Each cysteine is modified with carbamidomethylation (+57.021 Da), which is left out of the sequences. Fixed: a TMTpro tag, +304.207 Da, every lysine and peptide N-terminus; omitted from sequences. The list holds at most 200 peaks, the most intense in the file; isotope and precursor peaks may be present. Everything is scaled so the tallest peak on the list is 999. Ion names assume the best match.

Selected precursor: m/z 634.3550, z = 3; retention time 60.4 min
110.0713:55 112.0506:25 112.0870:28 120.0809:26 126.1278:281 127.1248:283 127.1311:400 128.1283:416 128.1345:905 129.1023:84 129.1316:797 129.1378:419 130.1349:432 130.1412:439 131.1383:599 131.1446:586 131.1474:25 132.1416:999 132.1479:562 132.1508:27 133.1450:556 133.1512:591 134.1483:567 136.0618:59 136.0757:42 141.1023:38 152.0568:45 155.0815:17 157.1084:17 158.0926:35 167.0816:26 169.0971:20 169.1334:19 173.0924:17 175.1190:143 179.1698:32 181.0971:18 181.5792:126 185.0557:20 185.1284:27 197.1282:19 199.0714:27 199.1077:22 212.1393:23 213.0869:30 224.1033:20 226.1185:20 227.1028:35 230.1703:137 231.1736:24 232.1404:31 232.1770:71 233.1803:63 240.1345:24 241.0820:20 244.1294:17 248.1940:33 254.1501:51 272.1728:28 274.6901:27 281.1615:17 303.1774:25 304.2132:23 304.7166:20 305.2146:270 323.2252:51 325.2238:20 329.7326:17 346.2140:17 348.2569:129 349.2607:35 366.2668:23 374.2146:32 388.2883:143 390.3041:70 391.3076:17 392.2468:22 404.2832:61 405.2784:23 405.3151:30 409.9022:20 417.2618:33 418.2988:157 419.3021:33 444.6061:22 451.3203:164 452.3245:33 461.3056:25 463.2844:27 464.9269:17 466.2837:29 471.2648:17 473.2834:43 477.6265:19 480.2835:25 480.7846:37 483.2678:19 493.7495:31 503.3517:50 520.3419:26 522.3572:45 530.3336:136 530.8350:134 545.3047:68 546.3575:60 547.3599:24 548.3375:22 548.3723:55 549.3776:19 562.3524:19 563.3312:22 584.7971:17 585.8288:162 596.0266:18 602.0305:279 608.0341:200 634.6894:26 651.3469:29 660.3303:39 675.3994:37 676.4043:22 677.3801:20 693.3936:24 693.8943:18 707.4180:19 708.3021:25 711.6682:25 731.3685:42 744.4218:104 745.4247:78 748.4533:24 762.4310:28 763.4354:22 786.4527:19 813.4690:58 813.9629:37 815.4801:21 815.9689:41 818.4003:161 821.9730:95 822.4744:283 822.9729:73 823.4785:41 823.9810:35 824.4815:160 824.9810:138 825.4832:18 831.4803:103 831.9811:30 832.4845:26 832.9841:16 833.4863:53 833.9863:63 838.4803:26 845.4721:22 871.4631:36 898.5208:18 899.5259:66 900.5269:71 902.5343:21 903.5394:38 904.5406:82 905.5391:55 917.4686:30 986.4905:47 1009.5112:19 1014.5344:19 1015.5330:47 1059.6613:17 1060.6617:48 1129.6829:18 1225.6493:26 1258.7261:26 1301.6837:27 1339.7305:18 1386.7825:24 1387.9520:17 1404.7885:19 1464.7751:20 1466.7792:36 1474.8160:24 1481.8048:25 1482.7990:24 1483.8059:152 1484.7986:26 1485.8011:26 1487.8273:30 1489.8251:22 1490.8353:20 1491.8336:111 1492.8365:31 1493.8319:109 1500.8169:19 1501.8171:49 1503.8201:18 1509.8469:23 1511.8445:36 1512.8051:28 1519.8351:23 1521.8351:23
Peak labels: y1 +R (175.1190), y2 +G (232.1404), y3 +A (303.1774), y4 +A (374.2146), y5 +V (473.2834), y8 +PGK (1059.6613), y8^2+ (530.3336), b1 +I (418.2988), b2 +Q (546.3575), b3 +E (675.3994), y1-H2O (157.1084), y1-NH3 (158.0926), y11-H3PO4^2+ (693.3936), b4-H3PO4 (744.4218), a1 (390.3041), immonium R-NH3 (112.0870), intact tag (305.2146), reporter (126.1278), reporter (127.1248), reporter (127.1311), reporter (128.1283), reporter (128.1345), reporter (129.1316), reporter (129.1378), reporter (130.1349), reporter (130.1412), reporter (131.1383), reporter (131.1446), reporter (131.1474), reporter (132.1416), reporter (132.1479), reporter (132.1508), reporter (133.1450), reporter (133.1512), reporter (134.1483), a1 13C (391.3076), b1 13C (419.3021), y8^2+ 13C (530.8350), b2 13C (547.3599), b3 13C (676.4043), y11-H3PO4^2+ 13C (693.8943), b4-H3PO4 13C (745.4247)
Assignment: IQES(ph)PGKVAAGR
Estimated probability: 0.90
Not ruled out: none
PTMs: phosphorylation on S4
Calculated mass: 1900.0429 Da
Precursor mass error: +0.2 ppm
Intensity explained: 60%
Bonds covered: 9 of 11
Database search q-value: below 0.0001
From protein: DNA replication licensing factor MCM2 (MCM2, P49736)
Residues: 378-389
Taxon: Homo sapiens
Observed mass: 1900.043 Da

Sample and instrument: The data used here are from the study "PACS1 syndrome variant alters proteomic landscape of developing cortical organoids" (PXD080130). Origin (species): Homo sapiens. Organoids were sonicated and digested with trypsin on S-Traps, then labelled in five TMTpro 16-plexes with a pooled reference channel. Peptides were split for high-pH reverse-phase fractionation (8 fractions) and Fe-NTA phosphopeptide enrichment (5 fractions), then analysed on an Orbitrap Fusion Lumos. Experimental condition: material: cortical organoids. The peptides come from proteins digested with trypsin. Acquired on Orbitrap Fusion Lumos with HCD.